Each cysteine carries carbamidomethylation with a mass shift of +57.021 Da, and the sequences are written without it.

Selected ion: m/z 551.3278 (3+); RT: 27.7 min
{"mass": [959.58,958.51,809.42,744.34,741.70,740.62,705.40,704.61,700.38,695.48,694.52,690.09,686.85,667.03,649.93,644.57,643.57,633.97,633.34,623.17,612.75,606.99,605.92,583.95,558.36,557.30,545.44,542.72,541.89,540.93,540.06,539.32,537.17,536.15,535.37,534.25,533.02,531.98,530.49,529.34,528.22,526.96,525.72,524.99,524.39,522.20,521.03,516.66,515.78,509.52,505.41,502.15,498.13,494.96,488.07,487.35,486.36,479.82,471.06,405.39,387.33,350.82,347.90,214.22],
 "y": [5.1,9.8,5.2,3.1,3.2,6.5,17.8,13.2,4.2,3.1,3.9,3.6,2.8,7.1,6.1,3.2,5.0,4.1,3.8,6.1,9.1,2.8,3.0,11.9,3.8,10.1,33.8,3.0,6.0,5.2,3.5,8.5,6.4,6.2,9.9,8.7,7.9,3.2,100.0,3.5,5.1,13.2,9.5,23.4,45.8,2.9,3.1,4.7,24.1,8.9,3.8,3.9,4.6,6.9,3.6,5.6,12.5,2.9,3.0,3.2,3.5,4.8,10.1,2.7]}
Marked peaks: 387.33 -> y3, 486.36 -> y4, 557.30 -> y5, 694.52 -> y6, 347.90 -> y6++, 809.42 -> y7, 405.39 -> y7++, 505.41 -> y9++, 667.03 -> y12++, 530.49 -> b4, 744.34 -> b6, 958.51 -> b8, 479.82 -> b8++, 583.95 -> b10++, 633.34 -> b11++, 690.09 -> b12++, 539.32 -> y5-H2O or b9-H2O++, 545.44 -> prec-H2O+++, 558.36 -> y5 isotope, 959.58 -> b8 isotope
Candidates, best first:
- YRPLLTVDHAVIVR [0.99]
PTMs: none
Elemental formula: C76H126N22O19
Calculated monoisotopic mass: 1650.9570 Da
Error: +2.8 ppm
Share of listed intensity explained: 43%
Backbone bonds with an ion: 10 of 13
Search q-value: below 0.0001
Measured neutral mass: 1650.962 Da
Residues the ladder does not order: Y1-R2, P3-L4, V13-R14

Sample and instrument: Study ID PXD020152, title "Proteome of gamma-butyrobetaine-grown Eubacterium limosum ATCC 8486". The biological source of the sample is Eubacterium limosum. Proteome of Eubacterium limosum grown on gamma-butyrobetaine to identify enzymes for its demethylation. Four biological replicate cultures were analyzed; comparison to lactate-grown cells comes from earlier datasets. The sample: strain: ATCC 8486; genome: CP019962.1; material: cells; treatment: gamma-butyrobetaine as growth substrate; dose: 50 mM; medium: defined anaerobic low salt medium. Cleaved with trypsin. Tandem mass spectra were obtained on Orbitrap Fusion. MS2 resolution: low (0.5 m/z tolerance).